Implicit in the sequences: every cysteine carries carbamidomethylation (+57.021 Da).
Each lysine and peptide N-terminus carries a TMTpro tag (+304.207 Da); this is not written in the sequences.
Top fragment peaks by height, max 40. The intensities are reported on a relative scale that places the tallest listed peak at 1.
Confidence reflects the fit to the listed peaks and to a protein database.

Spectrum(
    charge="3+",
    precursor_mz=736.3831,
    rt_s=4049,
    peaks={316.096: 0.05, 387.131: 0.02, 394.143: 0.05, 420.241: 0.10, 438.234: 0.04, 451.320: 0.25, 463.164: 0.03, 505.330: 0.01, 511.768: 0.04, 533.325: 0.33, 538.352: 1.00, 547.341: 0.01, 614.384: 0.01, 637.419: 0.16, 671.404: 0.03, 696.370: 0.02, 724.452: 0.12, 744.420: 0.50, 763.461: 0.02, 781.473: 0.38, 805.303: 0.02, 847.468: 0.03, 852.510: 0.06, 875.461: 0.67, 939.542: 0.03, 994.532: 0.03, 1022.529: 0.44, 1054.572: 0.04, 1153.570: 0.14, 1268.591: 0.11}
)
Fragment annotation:
  451.320 y(1) +K
  538.352 y(2) +S
  637.419 y(3) +V
  724.452 y(4) +S
  781.473 y(5) +G
  852.510 y(6) +A
  939.542 y(7) +S
  1054.572 y(8) +D
  420.241 b(1) +D
  533.325 b(2) +I
  744.420 b(4) +PN
  875.461 b(5) +M
  1022.529 b(6) +F
  1153.570 b(7) +M
  1268.591 b(8) +D
  763.461 y(5)-18
  505.330 a(2)
  847.468 a(5)
  994.532 a(6)
  394.143 internal FMD
Putative peptide: DIPNMFMDSAGSVSK [secure, 99%]
Chemical formula: C83[13C]14H157N19[15N]4O30S2 | Matched intensity: 94% | Cleavages seen: 13 of 14 | From protein: Erlin-2 (ERLIN2, O94905) | Location: 300-314 | Species: Homo sapiens

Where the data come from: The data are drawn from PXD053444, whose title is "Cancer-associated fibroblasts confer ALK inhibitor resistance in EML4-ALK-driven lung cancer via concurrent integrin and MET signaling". The biological material was derived from Homo sapiens. Sample details: run type: fraction series; extract: whole proteome (no phospho-enrichment); tmt channels: vehicle (DMSO) or ALK inhibitor (AL1), monoculture or coculture with fibroblasts, 4 replicates each; fraction: 18. Protein digestion was performed with trypsin. These spectra were measured on Q Exactive.